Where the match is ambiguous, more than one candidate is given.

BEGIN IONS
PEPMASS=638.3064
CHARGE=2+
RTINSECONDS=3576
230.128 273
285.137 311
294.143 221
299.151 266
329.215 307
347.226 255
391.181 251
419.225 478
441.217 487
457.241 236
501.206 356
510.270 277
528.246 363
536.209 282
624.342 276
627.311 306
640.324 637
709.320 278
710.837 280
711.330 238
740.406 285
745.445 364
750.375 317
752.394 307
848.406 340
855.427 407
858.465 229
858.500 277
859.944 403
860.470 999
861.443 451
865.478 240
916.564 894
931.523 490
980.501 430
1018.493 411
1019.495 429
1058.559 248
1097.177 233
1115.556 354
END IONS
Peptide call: AWYDIVSMYK
Conf.: 0.99
PTMs: none
Elemental formula: C61H86N12O16S
Mass error: -1.8 ppm
Explained intensity: 22%
Precursor neutral mass: 1274.598 Da
Stretches of unproven order: A1-W2, M8-K10
Fragment annotation: y3+ at 441.217 | y4+ at 528.246 | y5+ at 627.311 | y6+ at 740.406 | y7+ at 855.427 | y8+ at 1018.493 | b4+ at 536.209 | a2+ at 230.128 | y8+ M+1 at 1019.495

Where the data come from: Sample species: Arabidopsis thaliana. Sample details: extract: IgG bead affinity purification, in-gel tryptic digest. Protease: trypsin. The data come from maXis.